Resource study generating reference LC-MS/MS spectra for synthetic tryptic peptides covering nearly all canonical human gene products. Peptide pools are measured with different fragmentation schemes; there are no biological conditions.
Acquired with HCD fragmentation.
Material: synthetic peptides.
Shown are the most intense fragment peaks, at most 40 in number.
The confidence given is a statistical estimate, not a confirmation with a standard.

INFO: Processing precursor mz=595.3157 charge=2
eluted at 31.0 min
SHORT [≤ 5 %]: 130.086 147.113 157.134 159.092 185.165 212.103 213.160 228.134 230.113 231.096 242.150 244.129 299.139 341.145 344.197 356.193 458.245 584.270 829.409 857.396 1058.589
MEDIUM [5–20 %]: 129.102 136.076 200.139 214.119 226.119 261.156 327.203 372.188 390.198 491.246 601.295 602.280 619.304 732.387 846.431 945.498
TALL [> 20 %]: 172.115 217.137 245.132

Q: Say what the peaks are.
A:
ion	m/z
y1	147.113
y2	261.156
y3	390.198
y4	491.246
y5	619.304
y6	732.387
y7	846.431
y8	945.498
y9	1058.589
b2	245.132
b3	344.197
b4	458.245
y1-18	129.102
y1-17	130.086
y2-17	244.129
y3-18	372.188
y5-18	601.295
y5-17	602.280
y7-17	829.409
a2	217.137
internal LV-28	185.165
internal NI-28	200.139
internal QT-18	212.103
internal LV	213.160
internal VN	214.119
internal NI	228.134
internal QT	230.113
internal TE	231.096
internal IQ	242.150
internal LVN	327.203
internal NIQ	356.193

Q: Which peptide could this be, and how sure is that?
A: MLVNIQTENK
Est. probability: 0.99

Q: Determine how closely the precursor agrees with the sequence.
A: Theory gives m/z 595.3159; the error is then -0.3 ppm.